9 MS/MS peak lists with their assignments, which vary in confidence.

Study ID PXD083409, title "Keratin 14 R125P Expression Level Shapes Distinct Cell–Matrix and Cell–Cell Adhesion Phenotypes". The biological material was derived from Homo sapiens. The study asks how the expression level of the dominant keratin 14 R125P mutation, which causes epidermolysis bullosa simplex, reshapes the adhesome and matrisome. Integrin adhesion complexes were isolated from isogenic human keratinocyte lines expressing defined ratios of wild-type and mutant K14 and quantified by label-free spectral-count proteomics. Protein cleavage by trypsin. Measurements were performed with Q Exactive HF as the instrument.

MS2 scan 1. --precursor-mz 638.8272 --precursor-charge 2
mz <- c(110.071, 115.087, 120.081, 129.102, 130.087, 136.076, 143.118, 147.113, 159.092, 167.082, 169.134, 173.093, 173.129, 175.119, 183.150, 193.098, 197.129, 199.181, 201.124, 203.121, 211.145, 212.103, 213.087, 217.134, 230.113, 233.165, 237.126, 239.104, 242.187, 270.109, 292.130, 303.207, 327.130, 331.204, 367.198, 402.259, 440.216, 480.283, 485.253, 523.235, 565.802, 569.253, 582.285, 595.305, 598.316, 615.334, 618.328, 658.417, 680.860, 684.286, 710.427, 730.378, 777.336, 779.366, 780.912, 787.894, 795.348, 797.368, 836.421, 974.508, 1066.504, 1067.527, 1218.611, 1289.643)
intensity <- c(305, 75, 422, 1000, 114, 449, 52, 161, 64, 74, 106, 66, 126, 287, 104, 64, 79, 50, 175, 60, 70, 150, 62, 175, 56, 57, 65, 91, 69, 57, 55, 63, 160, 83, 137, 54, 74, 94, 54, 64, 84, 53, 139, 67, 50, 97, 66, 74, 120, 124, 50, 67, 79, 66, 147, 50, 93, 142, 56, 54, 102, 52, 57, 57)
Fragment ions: y2 +GY = 239.104, y3 +K = 367.198, y4 +L = 480.283, y5 +D = 595.305, y9 = 1066.504, y10 2+ +P = 582.285, b2 +LP = 211.145, b4 +ND = 440.216, b7 +LED = 797.368, b7-H2O = 779.366, a2 = 183.150, int. PND = 327.130, int. PNDLED = 684.286, immonium Y = 136.076
Best candidate: LPNDLEDLKGY (confidence 0.99)
Monoisotopic mass: 1275.6347 Da
Species: Homo sapiens

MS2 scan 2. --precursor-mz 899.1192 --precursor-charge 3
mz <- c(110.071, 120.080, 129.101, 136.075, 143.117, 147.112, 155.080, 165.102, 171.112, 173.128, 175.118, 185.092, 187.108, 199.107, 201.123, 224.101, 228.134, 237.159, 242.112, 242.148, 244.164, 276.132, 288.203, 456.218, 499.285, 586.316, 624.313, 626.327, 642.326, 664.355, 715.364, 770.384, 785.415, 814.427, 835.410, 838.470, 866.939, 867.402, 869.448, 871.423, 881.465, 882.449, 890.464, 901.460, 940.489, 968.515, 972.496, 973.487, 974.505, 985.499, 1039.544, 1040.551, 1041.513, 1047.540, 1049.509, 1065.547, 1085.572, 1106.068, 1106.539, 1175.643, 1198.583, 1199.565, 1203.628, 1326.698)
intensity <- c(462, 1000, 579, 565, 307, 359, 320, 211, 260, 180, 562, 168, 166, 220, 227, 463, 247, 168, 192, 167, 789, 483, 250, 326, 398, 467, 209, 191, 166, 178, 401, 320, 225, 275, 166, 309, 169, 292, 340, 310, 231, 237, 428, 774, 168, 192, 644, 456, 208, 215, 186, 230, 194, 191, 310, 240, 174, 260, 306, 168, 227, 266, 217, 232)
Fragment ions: y1 +K = 147.112, y2 +P = 244.164, y5 +PGT = 499.285, y6 +S = 586.316, y7 +E = 715.364, y8 +V = 814.427, y9 +S = 901.460, y10 +A = 972.496, y11 +L = 1085.572, y14 +PGS = 1326.698, b2 +AV = 171.112, b6 = 626.327, b9 +SVQ = 940.489, b10 +V = 1039.544, y1-H2O = 129.101, a2 = 143.117, int. PGS-H2O = 224.101, int. PGS = 242.112, int. PTWASV = 642.326, b10 13C = 1040.551
Best candidate: AVPTWASVQVVDDPGSLASVESPGTPK with an M+1 precursor (confidence 0.60); AVPTWASVQ(+0.98)VVDDPGSLASVESPGTPK (confidence 0.10)

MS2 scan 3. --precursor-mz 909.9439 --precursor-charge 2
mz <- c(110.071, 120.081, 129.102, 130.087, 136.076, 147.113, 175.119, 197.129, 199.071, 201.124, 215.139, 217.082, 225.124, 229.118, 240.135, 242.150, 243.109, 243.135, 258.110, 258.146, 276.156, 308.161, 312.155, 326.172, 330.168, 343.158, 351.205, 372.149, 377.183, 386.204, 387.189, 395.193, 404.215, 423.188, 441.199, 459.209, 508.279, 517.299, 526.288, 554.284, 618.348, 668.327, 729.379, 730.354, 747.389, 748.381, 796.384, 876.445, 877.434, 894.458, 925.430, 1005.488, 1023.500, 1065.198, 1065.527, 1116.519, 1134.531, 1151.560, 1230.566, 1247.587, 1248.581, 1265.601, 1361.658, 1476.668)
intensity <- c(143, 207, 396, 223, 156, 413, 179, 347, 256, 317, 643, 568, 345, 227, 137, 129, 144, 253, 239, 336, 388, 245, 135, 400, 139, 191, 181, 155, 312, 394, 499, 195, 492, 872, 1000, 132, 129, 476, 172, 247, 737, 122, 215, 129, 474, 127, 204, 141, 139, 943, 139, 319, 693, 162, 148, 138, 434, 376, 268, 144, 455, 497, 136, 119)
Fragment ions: y1 +K = 147.113, y2 +E = 276.156, y3 +Q = 404.215, y4 +L = 517.299, y5 +T = 618.348, y6 +E = 747.389, y7 +F = 894.458, y8 +E = 1023.500, y9 +Q = 1151.560, y10 +N = 1265.601, b2 +EL = 243.135, b3 +T(-18.01) = 326.172, b4 +D = 441.199, b5 +L = 554.284, b6 +N = 668.327, b7 +Q = 796.384, b8 +E = 925.430, y1-H2O = 129.102, y1-NH3 = 130.087, y2-H2O = 258.146, y3-H2O = 386.204, y3-NH3 = 387.189, y6-H2O = 729.379, y7-H2O = 876.445, y7-NH3 = 877.434, y8-H2O = 1005.488, y9-NH3 = 1134.531, y10-H2O = 1247.587, y10-NH3 = 1248.581, y11-NH3 = 1361.658, b2-H2O = 225.124, b3-H2O = 308.161, b4-H2O = 423.188, a2 = 215.139, a5 = 526.288, int. LT(-18.01) = 197.129, int. T(-18.01)D = 199.071, int. DL-CO = 201.124, int. DL = 229.118, int. LQ = 242.150, int. NQ = 243.109, int. QE = 258.110, int. LT(-18.01)D = 312.155, immonium F = 120.081
Best candidate: ELT(-18.01)DLNQEFETLQEK (confidence 0.80); ELTD(-18.01)LNQEFETLQEK (confidence 0.10)
Species: Homo sapiens

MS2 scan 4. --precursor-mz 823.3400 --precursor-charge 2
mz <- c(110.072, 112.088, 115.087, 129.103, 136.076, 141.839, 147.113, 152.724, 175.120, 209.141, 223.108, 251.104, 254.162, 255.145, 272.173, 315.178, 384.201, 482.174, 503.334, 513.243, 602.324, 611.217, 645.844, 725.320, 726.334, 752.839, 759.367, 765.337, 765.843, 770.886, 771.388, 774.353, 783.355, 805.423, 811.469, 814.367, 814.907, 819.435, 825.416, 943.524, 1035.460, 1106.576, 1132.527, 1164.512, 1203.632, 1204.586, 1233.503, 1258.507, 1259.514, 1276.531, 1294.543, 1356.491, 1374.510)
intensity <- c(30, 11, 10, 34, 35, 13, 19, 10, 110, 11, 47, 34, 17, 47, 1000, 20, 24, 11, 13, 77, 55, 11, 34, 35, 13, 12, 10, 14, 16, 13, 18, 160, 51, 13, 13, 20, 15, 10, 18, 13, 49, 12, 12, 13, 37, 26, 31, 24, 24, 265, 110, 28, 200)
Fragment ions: y1 +R = 175.120, y2 +P = 272.173, y8 = 1035.460, y9 +E = 1164.512, b3 +ASR = 315.178, b4 +S(+79.97) = 482.174, b5 +E = 611.217, b11 = 1374.510, y2-H2O = 254.162, y2-NH3 = 255.145, b4-H3PO4 = 384.201, b5-H3PO4 = 513.243, b7-H3PO4 = 725.320, b11-H3PO4 = 1276.531, b11-H2O = 1356.491, precursor-H3PO4 2+ = 774.353, immonium R-NH3 = 112.088, immonium Y = 136.076
Best candidate: ASRS(+79.97)EPDLYC(+57.02)DPR (confidence 0.90); AS(+79.97)RSEPDLYC(+57.02)DPR (confidence 0.05)
Monoisotopic mass: 1644.6603 Da
Species: Homo sapiens

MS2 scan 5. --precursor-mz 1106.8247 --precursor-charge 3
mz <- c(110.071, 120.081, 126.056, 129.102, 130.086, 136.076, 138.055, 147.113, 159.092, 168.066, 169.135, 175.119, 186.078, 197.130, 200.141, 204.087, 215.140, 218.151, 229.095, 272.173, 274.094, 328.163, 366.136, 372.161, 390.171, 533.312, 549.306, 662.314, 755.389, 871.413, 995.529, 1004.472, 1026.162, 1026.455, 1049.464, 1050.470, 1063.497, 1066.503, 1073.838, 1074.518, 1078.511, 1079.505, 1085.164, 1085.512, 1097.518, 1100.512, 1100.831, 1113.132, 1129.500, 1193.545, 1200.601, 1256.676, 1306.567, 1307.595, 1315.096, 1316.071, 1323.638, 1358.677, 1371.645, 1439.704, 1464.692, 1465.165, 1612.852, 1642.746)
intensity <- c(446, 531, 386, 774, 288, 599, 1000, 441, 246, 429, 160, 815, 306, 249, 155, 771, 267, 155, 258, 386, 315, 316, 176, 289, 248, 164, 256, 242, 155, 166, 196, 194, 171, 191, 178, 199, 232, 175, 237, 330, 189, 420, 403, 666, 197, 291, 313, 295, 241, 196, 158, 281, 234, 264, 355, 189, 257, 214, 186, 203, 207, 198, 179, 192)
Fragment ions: y1 +K = 147.113, y2 +A = 218.151, y11 = 1323.638, y11 2+ = 662.314, y14 +GFD = 1642.746, y15 2+ +V = 871.413, y19 2+ = 1129.500, y20 2+ +K = 1193.545, y22 2+ +NE = 1315.096, y23 2+ +L = 1371.645, y24 2+ +W = 1464.692, y26 3+ +LM(+15.99) = 1063.497, b3 +ELM(+15.99) = 390.171, y1-H2O = 129.102, y1-NH3 = 130.086, y2-H2O = 200.141, y11-NH3 = 1306.567, b3-H2O = 372.161, a2 = 215.140, precursor-H2O 3+ = 1100.512, precursor-NH3 3+ = 1100.831, immonium F = 120.081, immonium W = 159.092
Best candidate: ELM(+15.99)WLNEKEEEEVGFDWSDRNTNMTAK with an M+1 precursor (confidence 0.85); ELM(+15.99)WLN(+0.98)EKEEEEVGFDWSDRNTNMTAK (confidence 0.05)
Monoisotopic mass: 3316.4653 Da
Species: Homo sapiens

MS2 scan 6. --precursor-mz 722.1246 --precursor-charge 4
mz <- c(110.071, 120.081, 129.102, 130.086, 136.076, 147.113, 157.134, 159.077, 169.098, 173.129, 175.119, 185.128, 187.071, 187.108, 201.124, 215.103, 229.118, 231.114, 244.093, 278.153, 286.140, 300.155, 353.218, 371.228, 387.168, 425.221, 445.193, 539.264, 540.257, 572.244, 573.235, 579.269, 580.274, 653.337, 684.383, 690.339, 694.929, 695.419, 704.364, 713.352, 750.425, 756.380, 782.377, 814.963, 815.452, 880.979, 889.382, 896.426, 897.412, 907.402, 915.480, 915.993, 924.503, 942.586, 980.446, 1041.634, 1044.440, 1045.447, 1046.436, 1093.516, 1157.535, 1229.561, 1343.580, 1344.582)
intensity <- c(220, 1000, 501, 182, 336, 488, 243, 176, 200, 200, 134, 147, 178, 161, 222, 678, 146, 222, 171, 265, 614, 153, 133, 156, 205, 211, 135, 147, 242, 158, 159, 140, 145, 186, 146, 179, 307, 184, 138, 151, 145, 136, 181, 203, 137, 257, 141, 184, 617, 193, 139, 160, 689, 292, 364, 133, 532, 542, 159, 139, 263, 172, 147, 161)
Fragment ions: y1 +K = 147.113, y8 = 942.586, y9 +V = 1041.634, y12 2+ +PLH = 694.929, y15 2+ +DQE = 880.979, y16 2+ +S = 924.503, y1-H2O = 129.102, y1-NH3 = 130.086, y13-H2O 2+ = 750.425, y14-NH3 2+ = 814.963, y16-H2O 2+ = 915.480, y16-NH3 2+ = 915.993, b3-NH3 = 387.168, b5-H2O = 572.244, b5-NH3 = 573.235, b8-H2O = 907.402, immonium H = 110.071, immonium F = 120.081
Best candidate: QFQADFTSLSDQEPLHVAQALQK(+57.02)VK (confidence 0.35)

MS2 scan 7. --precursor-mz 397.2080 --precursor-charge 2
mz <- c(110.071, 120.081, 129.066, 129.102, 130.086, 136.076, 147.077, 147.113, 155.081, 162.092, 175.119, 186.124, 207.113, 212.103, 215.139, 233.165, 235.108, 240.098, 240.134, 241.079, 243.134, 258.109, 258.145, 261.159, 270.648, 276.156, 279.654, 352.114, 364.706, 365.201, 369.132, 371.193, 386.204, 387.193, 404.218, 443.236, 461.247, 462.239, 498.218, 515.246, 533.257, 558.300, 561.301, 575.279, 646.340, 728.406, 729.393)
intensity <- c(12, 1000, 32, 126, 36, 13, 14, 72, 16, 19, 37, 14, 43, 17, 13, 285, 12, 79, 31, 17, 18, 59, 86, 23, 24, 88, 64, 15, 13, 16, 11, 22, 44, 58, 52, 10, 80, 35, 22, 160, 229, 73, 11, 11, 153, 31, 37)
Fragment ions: y1 +R = 175.119, y5 = 461.247, y6 +P = 558.300, y6 2+ = 279.654, b2 +FS = 235.108, y5-H2O = 443.236, y6-H2O 2+ = 270.648, a2 = 207.113, int. AG = 129.066, int. PG = 155.081, immonium F = 120.081
Best candidate: FSPGTAGR with an M+1 precursor (confidence 0.50); ADALFEK (confidence 0.10)

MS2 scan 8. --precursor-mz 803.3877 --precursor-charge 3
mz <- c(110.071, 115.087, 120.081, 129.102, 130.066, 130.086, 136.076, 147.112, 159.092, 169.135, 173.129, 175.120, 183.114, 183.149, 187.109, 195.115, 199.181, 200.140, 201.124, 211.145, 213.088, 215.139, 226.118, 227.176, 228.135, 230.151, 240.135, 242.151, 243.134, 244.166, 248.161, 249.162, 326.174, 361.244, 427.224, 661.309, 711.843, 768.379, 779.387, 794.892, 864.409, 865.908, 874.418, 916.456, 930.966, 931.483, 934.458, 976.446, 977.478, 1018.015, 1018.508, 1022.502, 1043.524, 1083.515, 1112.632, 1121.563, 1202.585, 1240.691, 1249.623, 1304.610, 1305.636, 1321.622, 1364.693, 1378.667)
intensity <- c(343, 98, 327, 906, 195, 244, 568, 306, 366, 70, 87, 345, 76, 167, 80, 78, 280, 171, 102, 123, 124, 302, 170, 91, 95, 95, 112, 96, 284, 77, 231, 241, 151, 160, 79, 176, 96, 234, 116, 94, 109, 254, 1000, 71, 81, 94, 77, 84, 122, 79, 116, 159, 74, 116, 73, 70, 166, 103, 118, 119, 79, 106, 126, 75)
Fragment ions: y1 +R = 175.120, y8 = 976.446, y11 +PTF = 1321.622, y12 2+ +T = 711.843, y13 2+ +L = 768.379, y15 2+ +PD = 874.418, y16 2+ +L = 930.966, y18 2+ +SS = 1018.015, y19 2+ +M = 1083.515, b2 +LE = 243.134, b6 = 661.309, y11-NH3 = 1304.610, y15-NH3 2+ = 865.908, a2 = 215.139, immonium F = 120.081, y18 2+ 13C = 1018.508
Best candidate: LEMSSLPDLTPTFNKLC(+57.02)GNS(+27.99)R (confidence 0.35)

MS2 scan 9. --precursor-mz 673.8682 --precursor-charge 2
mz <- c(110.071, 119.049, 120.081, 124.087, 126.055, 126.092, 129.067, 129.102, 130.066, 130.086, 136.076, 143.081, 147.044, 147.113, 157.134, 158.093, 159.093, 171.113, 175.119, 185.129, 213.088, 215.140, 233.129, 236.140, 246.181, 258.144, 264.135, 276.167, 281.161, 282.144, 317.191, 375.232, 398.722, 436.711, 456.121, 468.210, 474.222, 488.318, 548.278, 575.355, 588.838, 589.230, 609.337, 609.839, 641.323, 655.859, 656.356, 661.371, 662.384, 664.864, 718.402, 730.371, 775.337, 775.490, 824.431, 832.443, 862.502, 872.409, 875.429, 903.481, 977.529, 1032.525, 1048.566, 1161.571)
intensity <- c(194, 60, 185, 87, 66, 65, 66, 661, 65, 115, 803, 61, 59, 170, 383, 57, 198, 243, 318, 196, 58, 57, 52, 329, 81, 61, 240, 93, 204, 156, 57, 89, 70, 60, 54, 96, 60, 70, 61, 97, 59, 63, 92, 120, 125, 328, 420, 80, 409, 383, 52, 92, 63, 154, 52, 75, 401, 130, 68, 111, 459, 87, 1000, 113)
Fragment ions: y1 +R = 175.119, y2 +T = 276.167, y3 +V = 375.232, y4 +L = 488.318, y5 +S = 575.355, y6 +S = 662.384, y8 +SL = 862.502, y9 +D = 977.529, y10 +A = 1048.566, y11 2+ +K = 588.838, y1-NH3 = 158.093, b2-H2O = 281.161, b2-NH3 = 282.144, b4-NH3 = 468.210, a1 = 143.081, precursor-H2O 2+ = 664.864
Best candidate: (+42.01)-QKADSLSSLVTR (confidence 0.85)
Monoisotopic mass: 1345.7201 Da
Species: Homo sapiens